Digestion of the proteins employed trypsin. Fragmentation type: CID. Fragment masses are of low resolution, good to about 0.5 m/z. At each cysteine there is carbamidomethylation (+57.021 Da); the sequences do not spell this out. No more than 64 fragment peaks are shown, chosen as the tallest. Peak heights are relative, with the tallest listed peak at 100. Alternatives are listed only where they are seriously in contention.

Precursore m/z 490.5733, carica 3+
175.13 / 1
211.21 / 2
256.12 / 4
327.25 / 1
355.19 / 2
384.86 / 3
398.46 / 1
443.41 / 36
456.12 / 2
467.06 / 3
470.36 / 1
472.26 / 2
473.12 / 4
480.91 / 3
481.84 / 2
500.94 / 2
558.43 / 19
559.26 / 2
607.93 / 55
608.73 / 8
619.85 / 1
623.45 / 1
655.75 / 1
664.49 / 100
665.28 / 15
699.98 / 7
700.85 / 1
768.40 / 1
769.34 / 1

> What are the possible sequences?
AAIVDIDENMNHK (0.99)

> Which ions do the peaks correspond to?
y11^2 (664.49), y10^2 (607.93), y11^3 (443.41), y9^2 (558.43), y12^2 (699.98), b3 (256.12), y12^3 (467.06)

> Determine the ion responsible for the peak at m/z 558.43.
m/z 558.43 is assigned as y9^2, that is, the last 9 residues (DIDENMNHK), charge 2+.

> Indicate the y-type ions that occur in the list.
y9, y10, y11 and y12.